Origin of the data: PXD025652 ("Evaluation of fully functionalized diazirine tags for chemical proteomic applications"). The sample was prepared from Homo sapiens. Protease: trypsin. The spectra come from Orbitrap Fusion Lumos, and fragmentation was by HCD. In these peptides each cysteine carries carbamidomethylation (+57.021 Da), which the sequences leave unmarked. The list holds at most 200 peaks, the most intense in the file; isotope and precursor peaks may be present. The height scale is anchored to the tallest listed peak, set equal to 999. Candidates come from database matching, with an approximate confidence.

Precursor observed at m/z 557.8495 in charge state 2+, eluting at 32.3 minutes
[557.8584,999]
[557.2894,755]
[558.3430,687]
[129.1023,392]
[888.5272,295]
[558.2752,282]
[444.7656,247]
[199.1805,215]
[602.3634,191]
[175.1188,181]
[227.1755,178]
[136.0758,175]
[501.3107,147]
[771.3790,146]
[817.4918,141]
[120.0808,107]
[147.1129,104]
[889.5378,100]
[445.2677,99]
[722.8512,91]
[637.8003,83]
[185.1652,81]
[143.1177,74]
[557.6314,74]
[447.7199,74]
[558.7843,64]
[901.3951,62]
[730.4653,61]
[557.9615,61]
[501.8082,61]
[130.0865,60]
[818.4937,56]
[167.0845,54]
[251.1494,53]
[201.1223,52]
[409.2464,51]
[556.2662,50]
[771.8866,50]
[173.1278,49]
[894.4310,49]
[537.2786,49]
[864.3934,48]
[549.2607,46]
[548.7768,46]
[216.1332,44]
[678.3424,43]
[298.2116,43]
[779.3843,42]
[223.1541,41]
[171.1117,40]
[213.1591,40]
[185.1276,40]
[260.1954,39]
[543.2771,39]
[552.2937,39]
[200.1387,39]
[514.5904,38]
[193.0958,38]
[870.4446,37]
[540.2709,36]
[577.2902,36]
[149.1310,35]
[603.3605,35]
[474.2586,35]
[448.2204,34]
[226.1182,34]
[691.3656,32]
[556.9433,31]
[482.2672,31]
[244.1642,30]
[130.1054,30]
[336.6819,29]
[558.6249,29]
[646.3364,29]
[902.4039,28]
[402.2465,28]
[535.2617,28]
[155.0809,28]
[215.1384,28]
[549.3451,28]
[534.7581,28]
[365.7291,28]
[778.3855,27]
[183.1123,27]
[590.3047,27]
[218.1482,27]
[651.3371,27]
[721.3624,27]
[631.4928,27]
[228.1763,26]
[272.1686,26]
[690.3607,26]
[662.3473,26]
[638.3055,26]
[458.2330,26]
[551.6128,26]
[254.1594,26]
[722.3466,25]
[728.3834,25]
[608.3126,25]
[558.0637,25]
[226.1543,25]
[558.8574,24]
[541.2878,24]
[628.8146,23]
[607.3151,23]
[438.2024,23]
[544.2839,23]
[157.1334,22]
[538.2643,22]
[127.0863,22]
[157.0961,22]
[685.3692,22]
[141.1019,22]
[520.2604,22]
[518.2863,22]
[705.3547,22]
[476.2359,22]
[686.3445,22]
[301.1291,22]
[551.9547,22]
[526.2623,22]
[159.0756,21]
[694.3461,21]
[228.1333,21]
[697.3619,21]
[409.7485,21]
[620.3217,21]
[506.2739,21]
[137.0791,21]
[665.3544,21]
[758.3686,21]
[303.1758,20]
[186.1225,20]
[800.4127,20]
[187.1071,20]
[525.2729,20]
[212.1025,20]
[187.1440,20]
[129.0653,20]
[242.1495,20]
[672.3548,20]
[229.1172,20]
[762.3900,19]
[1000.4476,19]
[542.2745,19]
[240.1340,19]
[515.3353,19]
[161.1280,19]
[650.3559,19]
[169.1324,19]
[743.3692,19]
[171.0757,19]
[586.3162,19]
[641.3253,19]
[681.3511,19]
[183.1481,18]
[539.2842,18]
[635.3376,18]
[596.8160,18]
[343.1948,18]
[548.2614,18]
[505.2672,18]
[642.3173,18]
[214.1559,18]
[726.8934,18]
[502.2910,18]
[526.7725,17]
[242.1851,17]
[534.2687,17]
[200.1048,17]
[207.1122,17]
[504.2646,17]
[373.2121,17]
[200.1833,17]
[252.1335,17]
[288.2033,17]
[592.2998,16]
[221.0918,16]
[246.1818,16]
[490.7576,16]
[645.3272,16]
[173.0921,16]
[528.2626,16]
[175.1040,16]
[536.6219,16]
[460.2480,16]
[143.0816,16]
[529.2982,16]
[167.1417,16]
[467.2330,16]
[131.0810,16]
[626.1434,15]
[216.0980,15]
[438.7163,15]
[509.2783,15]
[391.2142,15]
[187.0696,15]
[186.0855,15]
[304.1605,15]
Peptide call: LLASKSLLNR, 99%
Mods: none
Elemental formula: C49H91N15O14
Monoisotopic mass: 1113.6870 Da
Mass error: -2.3 ppm
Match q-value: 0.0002
From protein: Translocon-associated protein subunit beta (SSR2, P43308)
Protein's organism: Homo sapiens
Precursor neutral mass: 1113.684 Da
Residues the ladder does not order: L8-N9
Labelled peaks:
* 175.12 = y1
* 199.18 = a2
* 200.18 = a2 iso1
* 227.18 = b2
* 228.18 = b2 iso1
* 298.21 = b3
* 365.73 = y6²⁺
* 402.25 = y3
* 409.25 = y7²⁺
* 409.75 = y7²⁺ iso1
* 444.77 = y8²⁺
* 445.27 = y8²⁺ iso1
* 501.31 = y9²⁺
* 501.81 = y9²⁺ iso1
* 515.34 = y4
* 549.35 = parent-NH3²⁺
* 602.36 = y5
* 730.47 = y6
* 817.49 = y7
* 818.49 = y7 iso1
* 888.53 = y8
* 889.54 = y8 iso1